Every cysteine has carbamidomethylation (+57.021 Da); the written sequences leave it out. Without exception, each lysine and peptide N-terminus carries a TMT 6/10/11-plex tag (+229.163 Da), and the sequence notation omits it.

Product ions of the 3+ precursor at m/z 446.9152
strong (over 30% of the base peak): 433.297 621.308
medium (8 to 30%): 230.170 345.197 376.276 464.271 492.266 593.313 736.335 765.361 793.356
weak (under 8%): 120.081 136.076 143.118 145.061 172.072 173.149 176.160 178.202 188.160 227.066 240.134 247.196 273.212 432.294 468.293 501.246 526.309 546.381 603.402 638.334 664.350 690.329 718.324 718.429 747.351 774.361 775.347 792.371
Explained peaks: imm(F) at 120.081; whole tag at 230.170; b1 at 345.197; y1 at 376.276; y2 at 433.297; a2 at 464.271; b2 at 492.266; y3 at 546.381; a3 at 593.313; y4 at 603.402; b3 at 621.308; b4-H2O at 718.324; y5 at 718.429; b4 at 736.335; a5 at 765.361; b5-H2O at 775.347; b5 at 793.356
Sequence: DFEDGIGK
Probability correct: 0.99
Next best: none found
Modifications: only the fixed ones | Chemical formula: C54[13C]8H97N11[15N]2O19 | Calculated monoisotopic mass: 1337.7233 Da | Precursor mass error: +0.4 ppm | Share of listed intensity explained: 89% | Cleavages seen: 7 of 7 | Species: Mus musculus

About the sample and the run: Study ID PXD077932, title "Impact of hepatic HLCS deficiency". The sample analysed here came from Mus musculus. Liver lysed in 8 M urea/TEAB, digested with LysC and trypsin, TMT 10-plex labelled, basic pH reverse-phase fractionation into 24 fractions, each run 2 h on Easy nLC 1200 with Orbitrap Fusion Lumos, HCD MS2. Sample conditions: run type: fraction series; material: liver; genotype: Hlcs floxed; time: 24 h fasted; tmt mix: eGFP-injected control and iCre-injected Hlcs liver knockout; fraction: 16. Digestion was done with trypsin. The measurements used Orbitrap Fusion Lumos as the mass spectrometer and HCD for fragmentation.